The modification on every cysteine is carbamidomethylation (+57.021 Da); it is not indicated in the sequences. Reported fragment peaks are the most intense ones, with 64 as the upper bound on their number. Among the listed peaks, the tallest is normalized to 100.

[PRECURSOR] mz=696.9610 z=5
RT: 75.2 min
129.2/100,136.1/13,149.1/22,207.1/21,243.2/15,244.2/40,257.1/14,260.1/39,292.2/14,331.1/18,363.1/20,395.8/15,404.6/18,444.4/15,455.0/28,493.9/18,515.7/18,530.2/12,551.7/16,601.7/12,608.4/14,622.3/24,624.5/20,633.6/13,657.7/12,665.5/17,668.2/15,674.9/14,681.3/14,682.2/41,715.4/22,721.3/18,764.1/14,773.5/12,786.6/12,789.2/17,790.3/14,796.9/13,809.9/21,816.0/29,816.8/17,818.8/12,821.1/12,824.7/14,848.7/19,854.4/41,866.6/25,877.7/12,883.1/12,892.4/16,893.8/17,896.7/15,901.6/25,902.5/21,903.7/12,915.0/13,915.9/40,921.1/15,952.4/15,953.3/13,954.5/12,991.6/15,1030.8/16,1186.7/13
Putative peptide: MQAYQVSIGTLDKEAPTDGLFDAKPFDAVKKP
Confidence: almost certain, 99%
Share of listed intensity explained: 25% | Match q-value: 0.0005 | Order taken from the database: M1-Q2, Y4-Q5, S7-I8, G9-L11, D12-T17, D18-L20, D22-K24, P25-K30, K31-P32
Fragment assignments: y2 (244.2), y8 (901.6), y11++ (608.4), y12++ (682.2), y15++ (824.7), y21+++ (764.1), y24+++ (854.4), b2 (260.1), b3 (331.1), b5 (622.3), b6 (721.3), b2-NH3 (243.2), Y immonium (136.1)

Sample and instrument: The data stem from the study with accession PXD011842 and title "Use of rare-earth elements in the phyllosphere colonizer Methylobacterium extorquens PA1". Material from Methylorubrum extorquens PA1 was analysed. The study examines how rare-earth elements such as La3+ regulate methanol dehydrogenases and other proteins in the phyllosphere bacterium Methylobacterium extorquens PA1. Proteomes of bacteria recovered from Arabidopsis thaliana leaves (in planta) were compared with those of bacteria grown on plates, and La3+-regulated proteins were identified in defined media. Experimental condition: strain: PA1; material: bacterial cells. The sample was digested using trypsin. Spectra were acquired by HCD fragmentation; the instrument was Orbitrap Fusion. Expect fragment mass errors of up to 0.5 m/z.